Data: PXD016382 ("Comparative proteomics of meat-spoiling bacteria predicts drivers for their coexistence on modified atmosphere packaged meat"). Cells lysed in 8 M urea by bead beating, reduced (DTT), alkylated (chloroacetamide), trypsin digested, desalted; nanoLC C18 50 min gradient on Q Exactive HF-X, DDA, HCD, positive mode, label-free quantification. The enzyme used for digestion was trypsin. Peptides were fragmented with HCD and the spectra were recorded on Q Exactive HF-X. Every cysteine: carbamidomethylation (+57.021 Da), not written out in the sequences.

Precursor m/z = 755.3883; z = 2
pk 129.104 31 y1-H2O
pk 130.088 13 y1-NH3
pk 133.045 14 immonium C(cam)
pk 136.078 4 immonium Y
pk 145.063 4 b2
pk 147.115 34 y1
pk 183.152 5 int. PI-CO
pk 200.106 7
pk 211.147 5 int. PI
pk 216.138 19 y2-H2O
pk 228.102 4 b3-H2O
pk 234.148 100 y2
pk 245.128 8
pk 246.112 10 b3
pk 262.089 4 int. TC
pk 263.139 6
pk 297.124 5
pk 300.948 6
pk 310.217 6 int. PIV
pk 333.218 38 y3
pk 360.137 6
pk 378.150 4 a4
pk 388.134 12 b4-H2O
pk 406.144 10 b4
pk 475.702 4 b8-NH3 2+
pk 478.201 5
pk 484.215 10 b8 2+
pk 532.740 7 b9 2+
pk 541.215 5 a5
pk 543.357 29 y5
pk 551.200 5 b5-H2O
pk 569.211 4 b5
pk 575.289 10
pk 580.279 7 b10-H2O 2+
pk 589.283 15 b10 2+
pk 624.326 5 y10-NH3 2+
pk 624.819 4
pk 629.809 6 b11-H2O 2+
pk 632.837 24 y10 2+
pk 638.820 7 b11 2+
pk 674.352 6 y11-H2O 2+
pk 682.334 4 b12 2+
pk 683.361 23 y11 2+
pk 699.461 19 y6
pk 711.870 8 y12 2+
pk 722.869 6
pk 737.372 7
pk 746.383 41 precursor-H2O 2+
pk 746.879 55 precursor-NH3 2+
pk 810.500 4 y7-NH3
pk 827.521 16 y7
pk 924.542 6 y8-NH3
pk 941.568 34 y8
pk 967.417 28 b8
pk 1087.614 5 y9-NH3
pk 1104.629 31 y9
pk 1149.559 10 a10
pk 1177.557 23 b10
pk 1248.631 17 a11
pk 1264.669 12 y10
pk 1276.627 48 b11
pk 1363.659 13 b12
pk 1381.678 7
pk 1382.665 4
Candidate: SGTCYNQRPIVSK
Estimated confidence: 0.99
Chemical formula: C63H104N20O21S
Monoisotopic mass: 1508.7406 Da
Explained intensity: 91%
Cleavages seen: 12 of 12
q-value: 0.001
Source protein: DNA-directed RNA polymerase subunit beta (rpoB, A0AAW8RC42)
Termini: one end was not made by the enzyme
Residues the ladder does not order: none